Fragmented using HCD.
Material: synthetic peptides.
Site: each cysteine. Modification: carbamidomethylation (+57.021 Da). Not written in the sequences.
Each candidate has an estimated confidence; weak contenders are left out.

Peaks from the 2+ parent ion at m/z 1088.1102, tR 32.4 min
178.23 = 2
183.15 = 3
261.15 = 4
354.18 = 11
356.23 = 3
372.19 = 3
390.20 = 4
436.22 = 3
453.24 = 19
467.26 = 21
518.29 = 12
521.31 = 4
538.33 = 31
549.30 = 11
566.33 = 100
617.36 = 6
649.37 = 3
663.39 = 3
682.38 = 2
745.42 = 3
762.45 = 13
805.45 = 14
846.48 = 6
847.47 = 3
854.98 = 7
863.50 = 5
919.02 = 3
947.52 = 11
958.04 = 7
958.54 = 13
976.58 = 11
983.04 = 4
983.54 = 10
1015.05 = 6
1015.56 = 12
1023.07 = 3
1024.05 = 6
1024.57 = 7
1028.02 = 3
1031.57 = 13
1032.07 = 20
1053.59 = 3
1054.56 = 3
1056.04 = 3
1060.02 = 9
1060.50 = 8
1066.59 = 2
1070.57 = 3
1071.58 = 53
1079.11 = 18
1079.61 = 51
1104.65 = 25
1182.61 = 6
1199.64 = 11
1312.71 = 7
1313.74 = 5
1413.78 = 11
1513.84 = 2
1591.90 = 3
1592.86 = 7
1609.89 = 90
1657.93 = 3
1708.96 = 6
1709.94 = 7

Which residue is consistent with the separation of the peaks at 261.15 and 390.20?
The observed gap, 129.05, agrees with the residue mass of glutamate (E), 129.04.

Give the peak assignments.
y2 (261.15), y3 (390.20), y4 (518.29), y5 (617.36), y6 (745.42), y9 (1071.58), y10 (1199.64), y12 (1413.78), y14 (1609.89), y14++ (805.45), y15 (1708.96), y15++ (854.98), y16++ (919.02), y17++ (947.52), y18++ (983.04), y19++ (1031.57), b5 (467.26), b6 (566.33), b7 (663.39), b8 (762.45), b9 (863.50), b10 (976.58), b11 (1104.65), b16 (1657.93), b18++ (958.04), b19++ (1015.05), y3-H2O (372.19), y9-NH3 (1054.56), y10-NH3 (1182.61), y14-NH3 (1592.86), b6-NH3 (549.30), a2 (183.15), a6 (538.33), parent-H2O++ (1079.11), parent-NH3++ (1079.61), QPQ internal (354.18), QVK internal (356.23), PAGQV internal (453.24), PQTQVK internal (682.38), b18++ isotope (958.54), b19++ isotope (1015.56), y19++ isotope (1032.07)

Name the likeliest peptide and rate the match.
{"LPAGQVPVTLQPQTQVKENK": "99%"}

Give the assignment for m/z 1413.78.
It is y12 at m/z 1413.78: the last 12 residues (TLQPQTQVKENK), charge 1+.

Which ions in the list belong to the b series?
b5, b6, b7, b8, b9, b10, b11, b16, b18 and b19.

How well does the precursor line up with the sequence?
m/z (calc) = 1088.1102; error = 0.0 ppm.